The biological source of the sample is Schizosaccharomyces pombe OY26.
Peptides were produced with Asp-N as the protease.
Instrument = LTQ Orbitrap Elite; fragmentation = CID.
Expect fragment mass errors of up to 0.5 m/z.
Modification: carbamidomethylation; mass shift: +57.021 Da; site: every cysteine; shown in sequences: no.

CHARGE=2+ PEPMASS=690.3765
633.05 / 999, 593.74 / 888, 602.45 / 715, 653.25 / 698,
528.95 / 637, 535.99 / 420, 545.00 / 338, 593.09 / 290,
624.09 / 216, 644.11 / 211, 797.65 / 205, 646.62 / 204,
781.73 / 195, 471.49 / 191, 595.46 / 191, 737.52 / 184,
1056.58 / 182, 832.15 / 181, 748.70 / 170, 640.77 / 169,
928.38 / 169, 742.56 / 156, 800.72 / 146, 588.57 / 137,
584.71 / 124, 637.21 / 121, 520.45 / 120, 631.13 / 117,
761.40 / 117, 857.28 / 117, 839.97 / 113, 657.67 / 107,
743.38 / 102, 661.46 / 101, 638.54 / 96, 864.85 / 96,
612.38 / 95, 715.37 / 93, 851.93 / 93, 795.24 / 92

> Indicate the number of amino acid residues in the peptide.
It contains 12 residues.

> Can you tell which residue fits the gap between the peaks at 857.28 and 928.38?
Here the gap is 71.10, a match for alanine (A) with its residue mass of 71.04.

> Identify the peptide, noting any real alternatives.
DLRKVMNAKFTG - confident

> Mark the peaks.
633.05: y11++, 602.45: b10++, 653.25: b11++, 528.95: b9++, 595.46: b5-NH3, 1056.58: b9, 928.38: b8, 637.21: y6, 857.28: b7, 612.38: b5